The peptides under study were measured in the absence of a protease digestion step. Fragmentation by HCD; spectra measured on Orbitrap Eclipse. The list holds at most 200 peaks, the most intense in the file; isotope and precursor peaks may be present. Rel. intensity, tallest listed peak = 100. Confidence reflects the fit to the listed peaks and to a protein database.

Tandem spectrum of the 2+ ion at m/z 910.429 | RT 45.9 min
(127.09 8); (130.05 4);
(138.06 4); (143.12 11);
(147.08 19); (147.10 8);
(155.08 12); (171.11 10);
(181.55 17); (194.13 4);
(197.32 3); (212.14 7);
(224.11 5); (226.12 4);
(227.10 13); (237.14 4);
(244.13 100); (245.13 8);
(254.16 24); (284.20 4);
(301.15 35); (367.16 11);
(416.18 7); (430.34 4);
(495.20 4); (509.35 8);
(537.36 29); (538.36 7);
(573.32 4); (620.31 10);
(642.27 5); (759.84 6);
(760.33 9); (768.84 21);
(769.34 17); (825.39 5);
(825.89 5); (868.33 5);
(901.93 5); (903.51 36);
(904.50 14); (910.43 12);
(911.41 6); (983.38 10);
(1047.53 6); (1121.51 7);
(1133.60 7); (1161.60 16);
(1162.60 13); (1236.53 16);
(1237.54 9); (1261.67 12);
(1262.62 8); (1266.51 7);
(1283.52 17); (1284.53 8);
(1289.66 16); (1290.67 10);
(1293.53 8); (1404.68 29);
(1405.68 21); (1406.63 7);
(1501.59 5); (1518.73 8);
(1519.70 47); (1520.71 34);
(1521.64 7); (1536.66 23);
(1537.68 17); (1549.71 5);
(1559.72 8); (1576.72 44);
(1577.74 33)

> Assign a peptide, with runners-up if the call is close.
* GLLPRPPGDSGNQDDGPQ [99%]

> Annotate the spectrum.
127.09,internal PG-CO
130.05,y(1)-NH3
143.12,a(2)
147.08,y(1)
155.08,internal PG
171.11,b(2)
226.12,y(2)-H2O
227.10,y(2)-NH3
244.13,y(2)
245.13,y(2)+i
254.16,internal PR
284.20,b(3)
301.15,y(3)
416.18,y(4)
509.35,a(5)
537.36,b(5)
538.36,b(5)+i
620.31,internal PRPPGD
759.84,y(15)-H2O^2
760.33,y(15)-NH3^2
768.84,y(15)^2
769.34,y(15)^2+i
825.39,y(16)^2
825.89,y(16)^2+i
901.93,prec-NH3^2
903.51,b(9)
910.43,prec^2
1133.60,a(12)
1161.60,b(12)
1162.60,b(12)+i
1261.67,a(13)
1283.52,y(13)
1284.53,y(13)+i
1289.66,b(13)
1404.68,b(14)
1405.68,b(14)+i
1519.70,b(15)
1520.71,b(15)+i
1536.66,y(15)
1559.72,b(16)-NH3
1576.72,b(16)
1577.74,b(16)+i

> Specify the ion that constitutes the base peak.
Ion y(2) is the peak at m/z 244.13: the last 2 residues (PQ), charge 1+.

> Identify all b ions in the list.
b2, b3, b5, b9, b12, b13, b14, b15 and b16.

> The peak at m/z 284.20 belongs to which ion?
m/z 284.20 is assigned as b(3), that is, the first 3 residues (GLL), charge 1+.